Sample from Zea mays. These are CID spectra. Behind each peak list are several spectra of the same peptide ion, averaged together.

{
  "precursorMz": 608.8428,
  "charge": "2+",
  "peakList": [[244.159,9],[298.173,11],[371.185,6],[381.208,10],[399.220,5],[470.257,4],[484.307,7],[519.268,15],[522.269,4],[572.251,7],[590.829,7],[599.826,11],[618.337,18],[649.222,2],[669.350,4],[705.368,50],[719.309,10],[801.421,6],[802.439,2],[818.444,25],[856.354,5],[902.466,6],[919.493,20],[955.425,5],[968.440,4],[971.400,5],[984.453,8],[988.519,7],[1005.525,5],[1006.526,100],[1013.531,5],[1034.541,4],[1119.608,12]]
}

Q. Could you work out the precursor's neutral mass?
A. 1215.671 Da [(m/z − 1.00728) × 2].

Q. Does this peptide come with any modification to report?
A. No.

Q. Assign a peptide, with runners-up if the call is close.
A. PISTLSVSLDGK, probability 99%

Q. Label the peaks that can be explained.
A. {"b3+": 298.173, "b4-H2O+": 381.208, "b4+": 399.220, "y5+": 519.268, "precursor-H2O++": 599.826, "y6+": 618.337, "y7+": 705.368, "y8-NH3+": 801.421, "y8+": 818.444, "y9-NH3+": 902.466, "y9+": 919.493, "y10-H2O+": 988.519, "y10+": 1006.526, "b10+": 1013.531, "y11+": 1119.608}